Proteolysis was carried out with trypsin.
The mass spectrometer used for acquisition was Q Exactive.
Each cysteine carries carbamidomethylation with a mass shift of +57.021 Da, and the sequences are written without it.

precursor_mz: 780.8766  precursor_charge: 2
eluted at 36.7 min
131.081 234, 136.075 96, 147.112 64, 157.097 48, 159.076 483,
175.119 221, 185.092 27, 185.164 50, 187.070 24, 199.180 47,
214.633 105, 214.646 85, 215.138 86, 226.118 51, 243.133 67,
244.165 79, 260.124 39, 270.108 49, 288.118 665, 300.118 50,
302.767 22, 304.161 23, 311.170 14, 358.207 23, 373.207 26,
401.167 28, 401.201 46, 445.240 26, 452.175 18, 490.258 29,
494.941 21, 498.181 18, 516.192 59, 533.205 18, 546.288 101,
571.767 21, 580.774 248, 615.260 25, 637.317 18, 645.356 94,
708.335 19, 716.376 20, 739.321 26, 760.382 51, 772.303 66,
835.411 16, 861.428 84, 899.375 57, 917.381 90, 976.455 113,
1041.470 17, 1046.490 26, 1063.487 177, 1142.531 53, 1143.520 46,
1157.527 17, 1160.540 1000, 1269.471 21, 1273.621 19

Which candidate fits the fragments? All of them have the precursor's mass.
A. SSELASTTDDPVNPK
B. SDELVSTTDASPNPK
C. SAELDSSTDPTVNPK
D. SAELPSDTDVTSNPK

(D)
Matching b and y ions: 3 for A, 3 for B, 10 for C and 17 for D.

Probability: 99%
Identified fragments: 147.11 (y1), 244.17 (y2), 358.21 (y3), 445.24 (y4), 546.29 (y5), 645.36 (y6), 760.38 (y7), 861.43 (y8), 976.46 (y9), 1063.49 (y10), 1160.54 (y11), 580.77 (y11²⁺), 1273.62 (y12), 637.32 (y12²⁺), 159.08 (b2), 288.12 (b3), 401.20 (b4), 1142.53 (y11-H2O), 1143.52 (y11-NH3), 571.77 (y11-H2O²⁺), 270.11 (b3-H2O), 131.08 (a2), 260.12 (a3), 373.21 (a4), 157.10 (int PS-CO), 185.09 (int PS), 215.14 (int EL-CO), 243.13 (int EL), 300.12 (int PSD), 401.17 (int PSDT), 516.19 (int PSDTD), 615.26 (int PSDTDV)